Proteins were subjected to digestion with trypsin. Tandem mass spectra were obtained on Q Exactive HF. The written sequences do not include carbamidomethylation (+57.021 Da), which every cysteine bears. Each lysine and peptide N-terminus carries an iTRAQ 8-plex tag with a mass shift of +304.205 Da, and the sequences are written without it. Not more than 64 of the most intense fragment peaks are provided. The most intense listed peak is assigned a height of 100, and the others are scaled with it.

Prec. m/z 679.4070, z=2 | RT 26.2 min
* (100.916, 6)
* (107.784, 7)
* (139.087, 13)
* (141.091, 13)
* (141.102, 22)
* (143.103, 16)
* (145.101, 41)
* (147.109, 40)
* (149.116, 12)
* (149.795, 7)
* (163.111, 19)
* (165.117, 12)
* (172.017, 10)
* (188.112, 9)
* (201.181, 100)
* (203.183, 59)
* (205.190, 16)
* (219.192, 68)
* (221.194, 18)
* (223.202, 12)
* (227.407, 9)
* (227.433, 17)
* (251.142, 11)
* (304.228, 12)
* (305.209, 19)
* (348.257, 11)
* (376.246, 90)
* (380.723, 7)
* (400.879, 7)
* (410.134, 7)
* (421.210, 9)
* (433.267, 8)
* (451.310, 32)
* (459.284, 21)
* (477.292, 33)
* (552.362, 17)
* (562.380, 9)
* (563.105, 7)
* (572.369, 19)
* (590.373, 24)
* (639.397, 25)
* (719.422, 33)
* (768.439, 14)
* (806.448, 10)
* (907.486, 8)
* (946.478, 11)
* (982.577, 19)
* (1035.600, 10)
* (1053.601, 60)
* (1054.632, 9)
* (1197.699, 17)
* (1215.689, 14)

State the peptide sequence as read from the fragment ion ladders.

The precursor is at m/z 679.4070, its charge is 2+, and its neutral mass is 1356.799 Da.

y-ion ladder, read starting at the C-terminus, from H2O plus a proton (19.018):
y1 451.310: +432.292 = K(+304.21)
y2 552.362: +101.052 = T
y3 639.397: +87.035 = S
y4 768.439: +129.042 = E
y6 982.577: +214.138 = possibly L/I + T (order not shown)
Taking the last y ion from MH+ leaves 375.23 = A with the terminal +304.21

The b ladder begins at 1.007 (a proton) and is read from the N-terminus:
b1 376.246: +375.239 = A with the terminal +304.21
b2 477.292: +101.046 = T
b3 590.373: +113.081 = L/I
b4 719.422: +129.049 = E
b5 806.448: +87.026 = S
b6 907.486: +101.038 = T
Gap between the last b ion and the whole peptide (MH+, less water): 432.31 = K(+304.21)

So the match is ATLESTK, and its mass works out to 1356.807 Da. Caveat: nothing in these steps tells L from I.

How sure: 99%
Fragment annotation: 305.209 intact tag | 348.257 a1 | 376.246 b1 | 451.310 y1 | 459.284 b2-H2O | 477.292 b2 | 552.362 y2 | 562.380 a3 | 572.369 b3-H2O | 590.373 b3 | 639.397 y3 | 719.422 b4 | 768.439 y4 | 806.448 b5 | 907.486 b6 | 982.577 y6